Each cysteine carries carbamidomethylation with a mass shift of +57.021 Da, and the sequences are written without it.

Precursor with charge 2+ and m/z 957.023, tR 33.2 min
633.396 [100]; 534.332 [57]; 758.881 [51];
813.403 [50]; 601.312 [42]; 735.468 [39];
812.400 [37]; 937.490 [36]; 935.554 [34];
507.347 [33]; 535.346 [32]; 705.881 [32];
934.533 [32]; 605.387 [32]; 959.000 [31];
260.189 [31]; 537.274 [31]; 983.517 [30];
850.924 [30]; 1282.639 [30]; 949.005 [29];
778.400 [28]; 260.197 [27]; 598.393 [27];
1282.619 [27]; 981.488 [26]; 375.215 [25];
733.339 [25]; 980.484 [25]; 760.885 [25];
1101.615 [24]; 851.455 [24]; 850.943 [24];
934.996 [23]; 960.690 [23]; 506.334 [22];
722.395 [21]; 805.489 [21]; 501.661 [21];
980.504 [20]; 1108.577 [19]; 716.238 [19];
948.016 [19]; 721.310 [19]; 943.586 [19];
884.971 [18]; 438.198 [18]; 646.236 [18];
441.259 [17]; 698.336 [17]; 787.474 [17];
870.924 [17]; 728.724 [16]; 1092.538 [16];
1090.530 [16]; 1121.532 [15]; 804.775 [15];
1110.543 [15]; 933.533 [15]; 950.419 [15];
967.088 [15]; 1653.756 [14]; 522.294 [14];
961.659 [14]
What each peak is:
m/z 260.197: y2
m/z 375.215: y3
m/z 534.332: b5
m/z 601.312: y5
m/z 633.396: b6
m/z 698.336: y6-NH3
m/z 758.881: y14 2+
m/z 787.474: b8-H2O
m/z 805.489: b8
m/z 812.400: y7
m/z 850.943: y16 2+
m/z 933.533: b9
m/z 948.016: precursor-H2O 2+
m/z 980.504: y9
m/z 1090.530: y10-H2O
m/z 1101.615: b11
m/z 1108.577: y10
Peptide matches: {"VILAHVTAQPAPNPEDLK": 0.99}
Mods: none; Molecular formula: C86H141N23O26; Calculated mass: 1912.0418 Da; Intensity explained: 32%; Cleavages seen: 10 of 17; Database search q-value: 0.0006; Peptide ends: one end was not made by the enzyme; Order not shown by the fragments: V1-I2, L3-A4, T7-A8, P10-A11, P12-N13, P14-E15, L17-K18

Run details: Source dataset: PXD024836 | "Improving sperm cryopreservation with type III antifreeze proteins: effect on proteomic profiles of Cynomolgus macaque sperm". The proteins had been digested by trypsin. Tandem mass spectra were obtained on timsTOF Pro.